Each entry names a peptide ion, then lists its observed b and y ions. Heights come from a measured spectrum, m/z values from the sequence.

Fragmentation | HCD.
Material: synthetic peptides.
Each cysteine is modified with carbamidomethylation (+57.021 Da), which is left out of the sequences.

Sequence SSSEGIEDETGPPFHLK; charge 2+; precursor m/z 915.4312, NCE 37
-----
147.113 , 10 y1
175.071 , 20 b2
260.197 , 17 y2
262.103 , 6 b3
391.146 , 4 b4
397.256 , 52 y3
448.167 , 9 b5
448.753 , 1 y8 2+
513.274 , 2 y9 2+
544.324 , 9 y4
561.251 , 4 b6
641.377 , 33 y5
738.430 , 100 y6
795.451 , 59 y7
896.499 , 45 y8
1025.542 , 23 y9
1140.568 , 40 y10
1269.611 , 56 y11
1382.695 , 8 y12
1439.717 , 22 y13
1568.759 , 2 y14
1655.791 , 1 y15
-----

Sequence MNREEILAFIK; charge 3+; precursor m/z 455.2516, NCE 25
-----
147.113 , 14 y1
239.655 , 2 y4 2+
246.091 , 1 b2
260.197 , 13 y2
266.121 , 3 b4 2+
296.197 , 11 y5 2+
330.642 , 18 b5 2+
352.739 , 2 y6 2+
387.184 , 7 b6 2+
402.192 , 3 b3
407.265 , 18 y3
443.726 , 2 b7 2+
478.302 , 64 y4
479.245 , 2 b8 2+
531.234 , 4 b4
559.832 , 11 y9 2+
591.386 , 67 y5
616.854 , 100 y10 2+
660.277 , 67 b5
704.471 , 11 y6
773.361 , 43 b6
833.513 , 1 y7
886.445 , 3 b7
957.482 , 2 b8
1104.551 , 3 b9
-----

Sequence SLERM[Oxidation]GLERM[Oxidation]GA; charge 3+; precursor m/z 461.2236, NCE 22
-----
201.123 , 12 b2
317.155 , 1 b5 2+
345.666 , 1 b6 2+
402.208 , 4 b7 2+
450.213 , 3 y4
526.752 , 8 y9 2+
579.255 , 15 y5
591.274 , 100 y10 2+
618.297 , 1 b10 2+
646.808 , 6 b11 2+
647.816 , 8 y11 2+
690.324 , 3 b6
749.361 , 2 y7
-----

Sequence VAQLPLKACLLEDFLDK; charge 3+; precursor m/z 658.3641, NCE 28
-----
147.113 , 3 y1
171.113 , 15 b2
262.140 , 8 y2
299.171 , 40 b3
375.224 , 3 y3
412.255 , 8 b4
491.281 , 1 b9 2+
522.292 , 7 y4
637.319 , 7 y5
676.350 , 13 y11 2+
732.892 , 4 y12 2+
766.362 , 15 y6
781.418 , 100 y13 2+
837.960 , 31 y14 2+
879.446 , 13 y7
901.990 , 13 y15 2+
937.508 , 12 y16 2+
981.555 , 3 b9
992.530 , 6 y8
1094.639 , 2 b10
1152.561 , 5 y9
1223.598 , 9 y10
1351.693 , 3 y11
1561.829 , 2 y13
-----

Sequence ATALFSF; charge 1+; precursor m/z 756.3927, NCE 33
-----
166.086 , 21 y1
173.092 , 25 b2
244.129 , 96 b3
253.118 , 71 y2
357.213 , 100 b4
400.187 , 25 y3
504.282 , 12 b5
-----

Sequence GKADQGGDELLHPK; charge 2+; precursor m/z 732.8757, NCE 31
-----
147.113 , 8 y1
186.124 , 28 b2
244.166 , 100 y2
257.161 , 13 b3
372.188 , 21 b4
381.224 , 22 y3
494.309 , 6 y4
500.246 , 6 b5
547.285 , 3 y10 2+
557.268 , 3 b6
604.799 , 2 y11 2+
607.393 , 5 y5
611.297 , 14 b12 2+
640.318 , 11 y12 2+
659.823 , 4 b13 2+
704.365 , 5 y13 2+
729.316 , 7 b8
736.435 , 10 y6
858.359 , 3 b9
908.484 , 10 y8
965.505 , 35 y9
971.443 , 8 b10
1084.527 , 28 b11
1093.564 , 10 y10
1208.591 , 18 y11
1221.586 , 62 b12
1279.628 , 24 y12
-----

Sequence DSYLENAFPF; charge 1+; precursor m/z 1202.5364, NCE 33
-----
166.086 , 2 y1
203.066 , 5 b2
263.139 , 100 y2
366.130 , 72 b3
410.207 , 29 y3
479.214 , 35 b4
608.256 , 22 b5
722.299 , 8 b6
793.336 , 90 b7
940.405 , 5 b8
-----

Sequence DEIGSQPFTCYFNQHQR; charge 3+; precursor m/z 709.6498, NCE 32
-----
175.119 , 11 y1
245.077 , 75 b2
303.178 , 11 y2
358.161 , 4 b3
440.236 , 14 y3
568.295 , 12 y4
576.754 , 5 y8 2+
627.278 , 7 y9 2+
682.338 , 16 y5
700.812 , 15 y10 2+
749.338 , 100 y11 2+
829.406 , 18 y6
885.394 , 16 y14 2+
992.470 , 24 y7
1152.500 , 27 y8
1253.548 , 36 y9
1400.616 , 11 y10
1497.669 , 26 y11
-----